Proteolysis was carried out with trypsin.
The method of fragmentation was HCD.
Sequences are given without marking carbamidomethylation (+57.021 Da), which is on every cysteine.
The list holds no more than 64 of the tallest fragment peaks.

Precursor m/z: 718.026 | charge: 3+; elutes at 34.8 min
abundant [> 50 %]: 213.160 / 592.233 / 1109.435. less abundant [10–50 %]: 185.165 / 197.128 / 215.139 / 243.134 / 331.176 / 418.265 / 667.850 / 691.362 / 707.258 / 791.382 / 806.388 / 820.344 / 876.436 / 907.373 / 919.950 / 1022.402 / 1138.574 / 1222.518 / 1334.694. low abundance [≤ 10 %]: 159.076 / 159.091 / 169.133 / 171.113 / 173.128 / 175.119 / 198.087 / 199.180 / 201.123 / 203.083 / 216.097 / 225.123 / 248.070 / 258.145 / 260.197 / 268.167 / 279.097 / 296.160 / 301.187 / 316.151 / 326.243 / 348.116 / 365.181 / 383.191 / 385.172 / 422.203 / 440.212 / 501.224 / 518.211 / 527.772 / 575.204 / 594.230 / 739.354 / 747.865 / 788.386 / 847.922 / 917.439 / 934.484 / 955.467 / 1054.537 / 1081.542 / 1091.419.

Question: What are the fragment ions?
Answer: 198.087 internal ASG-H2O, 201.123 y(4)-NH3 2+, 215.139 a(2), 216.097 internal ASG, 225.123 b(2)-H2O, 243.134 b(2), 258.145 y(5)-H2O 2+, 260.197 y(2), 296.160 b(3)-H2O, 383.191 b(4)-H2O, 418.265 y(4), 440.212 b(5)-H2O, 667.850 y(13) 2+, 691.362 y(7), 739.354 y(14)-NH3 2+, 747.865 y(14) 2+, 791.382 y(15) 2+, 806.388 y(8), 847.922 y(16) 2+, 876.436 y(17) 2+, 919.950 y(18) 2+, 934.484 y(9), 955.467 y(19) 2+, 1081.542 y(10), 1138.574 y(11), 1334.694 y(13)

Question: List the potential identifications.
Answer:
  ELASGLSCPVGFKN(+0.98)GTDGTIK	0.99

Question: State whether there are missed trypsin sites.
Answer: The sequence shows 1: after K13.

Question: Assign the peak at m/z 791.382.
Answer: m/z 791.382: y(15) 2+, the last 15 residues (SCPVGFKNGTDGTIK), charge 2+.

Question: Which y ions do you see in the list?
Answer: y2, y4, y7, y8, y9, y10, y11, y13, y14, y15, y16, y17, y18 and y19.